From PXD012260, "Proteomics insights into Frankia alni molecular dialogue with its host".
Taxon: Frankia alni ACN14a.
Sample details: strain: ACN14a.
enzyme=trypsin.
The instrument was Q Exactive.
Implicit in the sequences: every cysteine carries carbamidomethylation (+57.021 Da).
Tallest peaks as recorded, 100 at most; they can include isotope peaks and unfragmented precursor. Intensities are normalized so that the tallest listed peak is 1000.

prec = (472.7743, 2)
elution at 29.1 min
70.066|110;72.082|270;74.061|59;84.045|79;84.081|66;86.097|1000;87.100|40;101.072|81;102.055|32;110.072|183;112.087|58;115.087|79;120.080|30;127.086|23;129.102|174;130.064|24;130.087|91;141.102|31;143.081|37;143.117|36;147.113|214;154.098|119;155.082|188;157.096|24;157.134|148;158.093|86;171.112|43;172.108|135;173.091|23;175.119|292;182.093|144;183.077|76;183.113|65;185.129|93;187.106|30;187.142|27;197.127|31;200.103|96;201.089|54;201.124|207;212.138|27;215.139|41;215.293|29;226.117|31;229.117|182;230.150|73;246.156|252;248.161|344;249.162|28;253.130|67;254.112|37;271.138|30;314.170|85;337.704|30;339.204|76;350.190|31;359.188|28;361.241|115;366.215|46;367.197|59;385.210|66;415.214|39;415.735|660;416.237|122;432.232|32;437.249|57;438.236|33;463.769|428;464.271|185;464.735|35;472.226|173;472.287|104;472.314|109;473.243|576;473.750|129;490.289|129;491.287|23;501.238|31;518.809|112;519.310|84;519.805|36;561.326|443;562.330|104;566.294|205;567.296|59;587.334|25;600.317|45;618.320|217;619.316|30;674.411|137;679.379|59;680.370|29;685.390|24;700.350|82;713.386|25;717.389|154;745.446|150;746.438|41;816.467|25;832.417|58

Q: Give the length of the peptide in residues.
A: A total of 9 residues.

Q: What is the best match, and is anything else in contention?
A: QAALAEITK
Probability correct: 99%
Other contenders: none close

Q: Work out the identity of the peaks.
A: imm. L/I at 86.097, y5 at 561.326, prec-H2O^2+ at 463.769, y2 at 248.161, y1 at 147.113, b6-H2O at 566.294, prec-H2O^2+ 13C at 464.271, y1-H2O at 129.102, y7 at 745.446, internal AL-CO at 157.134, b2-H2O at 182.093, y6 at 674.411, a2 at 172.108, y4 at 490.289, y3 at 361.241, y5 13C at 562.330, b2 at 200.103, internal AL at 185.129, y1-NH3 at 130.087, internal LAE at 314.170, a1 at 101.072, imm. E-H2O at 84.045, internal AA-CO at 115.087, b2-NH3 at 183.077, y2-H2O at 230.150, b3-H2O at 253.130, imm. K-NH3 at 84.081, internal ALAE at 385.210, b7-H2O at 679.379, b4-NH3 at 367.197, imm. T at 74.061, b6-H2O 13C at 567.296, b5-H2O at 437.249, internal AE at 201.089, b4-H2O at 366.215, internal IT at 215.139, imm. L/I 13C at 87.100, internal AA at 143.081, b3-NH3 at 254.112, b5-NH3 at 438.236, imm. E at 102.055, internal IT-H2O at 197.127, y6^2+ at 337.704, b3 at 271.138, b7-NH3 at 680.370, y2 13C at 249.162, internal IT-CO at 187.142, y8 at 816.467, internal AE-CO at 173.091

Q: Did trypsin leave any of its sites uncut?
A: No.

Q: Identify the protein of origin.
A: Tellurium resistance protein (Partial match) (FRAAL5606, Q0RE72), residues 230 to 238.